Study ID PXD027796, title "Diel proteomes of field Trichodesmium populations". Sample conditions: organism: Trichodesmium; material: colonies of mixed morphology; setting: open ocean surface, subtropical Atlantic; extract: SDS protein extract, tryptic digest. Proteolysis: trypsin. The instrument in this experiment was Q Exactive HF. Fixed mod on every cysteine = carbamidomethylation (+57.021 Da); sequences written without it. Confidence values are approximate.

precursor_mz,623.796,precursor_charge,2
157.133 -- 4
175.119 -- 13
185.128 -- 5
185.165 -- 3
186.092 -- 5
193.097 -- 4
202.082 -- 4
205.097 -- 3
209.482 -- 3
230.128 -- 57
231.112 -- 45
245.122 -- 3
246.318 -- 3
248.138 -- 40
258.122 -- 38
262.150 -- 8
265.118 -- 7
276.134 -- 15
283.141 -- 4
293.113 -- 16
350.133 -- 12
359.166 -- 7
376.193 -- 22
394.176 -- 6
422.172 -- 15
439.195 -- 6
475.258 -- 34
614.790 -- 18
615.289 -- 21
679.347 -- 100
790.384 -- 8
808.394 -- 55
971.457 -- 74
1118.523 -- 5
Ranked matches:
1. QFYEGFVNSR (very high)
Modifications: none | Elemental formula: C57H79N15O17 | Precursor neutral mass: 1245.577 Da
Fragment matches:
175.119: y1
202.082: int NS
205.097: int GF
245.122: y2-NH3
248.138: a2
258.122: b2-H2O
262.150: y2
265.118: int YE-CO
276.134: b2
293.113: int YE
350.133: int YEG
359.166: y3-NH3
376.193: y3
422.172: b3-NH3
439.195: b3
475.258: y4
614.790: precursor-H2O 2+
615.289: precursor-NH3 2+
679.347: y6
790.384: y7-H2O
808.394: y7
971.457: y8
1118.523: y9